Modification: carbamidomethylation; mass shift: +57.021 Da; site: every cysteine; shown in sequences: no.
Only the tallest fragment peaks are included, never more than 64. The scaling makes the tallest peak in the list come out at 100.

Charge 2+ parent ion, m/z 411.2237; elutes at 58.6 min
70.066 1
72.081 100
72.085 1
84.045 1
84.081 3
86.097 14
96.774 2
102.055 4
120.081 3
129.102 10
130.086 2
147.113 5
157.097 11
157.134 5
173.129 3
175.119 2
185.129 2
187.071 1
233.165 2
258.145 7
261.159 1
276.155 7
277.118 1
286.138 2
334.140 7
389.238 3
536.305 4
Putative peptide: VGEFIEK (0.98)
Chemical formula: C38H60N8O12; Mass error: -0.3 ppm; Bond coverage: 5 of 6; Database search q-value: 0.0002; Source protein: Protein TraC (traC, P18004); Residues: 709-715; Taxon: Escherichia coli; Measured neutral mass: 820.433 Da; Order not fixed by the main ion series: V1-G2
Peak annotations: V immonium at 72.081, E-H2O immonium at 84.045, K-NH3 immonium at 84.081, L/I immonium at 86.097, E immonium at 102.055, F immonium at 120.081, a2 at 129.102, y1-NH3 at 130.086, y1 at 147.113, b2 at 157.097, int(GE) at 187.071, int(FI-CO) at 233.165, a3 at 258.145, int(FI) at 261.159, y2 at 276.155, int(EF) at 277.118, b3 at 286.138, int(GEF) at 334.140, y3 at 389.238, y4 at 536.305

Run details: The study's record names Escherichia coli and Bacillus subtilis subsp. subtilis 6051-HGW. Conditions of this sample: strain: K12; material: cells; medium: M9 minimal medium with glucose; treatment: glucose-2-13C labeling; dose: 0% 13C2 glucose (natural abundance). Proteins were subjected to digestion with trypsin. Which instrument and fragmentation? Q Exactive Plus and HCD.